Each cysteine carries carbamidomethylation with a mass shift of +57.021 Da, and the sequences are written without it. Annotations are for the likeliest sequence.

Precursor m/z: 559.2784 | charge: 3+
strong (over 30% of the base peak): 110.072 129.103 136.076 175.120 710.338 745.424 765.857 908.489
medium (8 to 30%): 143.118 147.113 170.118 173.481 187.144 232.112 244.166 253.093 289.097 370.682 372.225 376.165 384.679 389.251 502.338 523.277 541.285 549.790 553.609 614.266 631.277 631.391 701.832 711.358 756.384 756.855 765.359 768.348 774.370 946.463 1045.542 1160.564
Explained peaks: y1+ (175.12) | y2+ (389.25) | y3+ (502.34) | y5+ (745.42) | y6+ (908.49) | y7+ (1045.54) | y7++ (523.28) | y8+ (1160.56) | y10++ (710.34) | y11++ (774.37) | b6+ (768.35) | b6++ (384.68) | y2-NH3+ (372.23) | y10-NH3++ (701.83) | y11-H2O++ (765.36) | y11-NH3++ (765.86) | b5-NH3+ (614.27) | b6-NH3++ (376.17) | prec-NH3+++ (553.61) | internal-DH (253.09) | internal-QC (289.10) | immonium H (110.07) | immonium Y (136.08)
Sequence: KQCVDHYNEIK(hib)R
Confidence: fairly confident
Close rivals: n/a
PTMs: hydroxyisobutyrylation on K11
Chemical formula: C71H114N22O23S
Precursor error: -0.8 ppm
Matched intensity: 66%
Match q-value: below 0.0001
Source protein: NADH dehydrogenase [ubiquinone] 1 alpha subcomplex subunit 10, mitochondrial (Ndufa10, Q99LC3)
Observed mass: 1674.813 Da
Stretches of unproven order: C3-V4, N8-E9

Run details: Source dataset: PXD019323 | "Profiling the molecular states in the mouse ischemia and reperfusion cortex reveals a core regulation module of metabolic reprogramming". The sample was obtained from Mus musculus. The proteins had been digested by trypsin. Fragment spectra were generated by HCD and measured on Q Exactive Plus.